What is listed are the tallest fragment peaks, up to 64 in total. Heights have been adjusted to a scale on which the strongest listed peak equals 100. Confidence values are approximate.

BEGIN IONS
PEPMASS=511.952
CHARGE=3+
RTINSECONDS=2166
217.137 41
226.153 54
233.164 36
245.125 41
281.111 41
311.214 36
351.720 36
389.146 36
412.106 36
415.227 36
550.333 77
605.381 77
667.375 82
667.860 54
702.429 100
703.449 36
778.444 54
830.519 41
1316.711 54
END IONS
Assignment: SIQDYPKPGILFR
Confidence in the match: 90%
Mods: none; Molecular formula: C72H112N18O19; Explained intensity: 40%; Backbone bonds with an ion: 4 of 12; From protein: Adenine phosphoribosyltransferase (apt, Q8XD48); Position in protein: 17-29
Assigned peaks: 351.720 [y6^2], 605.381 [y5], 667.375 [y11^2], 702.429 [y6], 830.519 [y7], 1316.711 [y11-NH3]

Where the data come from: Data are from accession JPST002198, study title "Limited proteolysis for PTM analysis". A mycobacterial DNA-binding protein with a long lysine-rich intrinsically disordered region was analysed for post-translational modifications by limited trypsin proteolysis. The native mycobacterial protein was compared with a recombinant version expressed in E. coli, which lacked the lysine methylation. The enzyme used for digestion was trypsin. Spectra were acquired on TripleTOF 5600.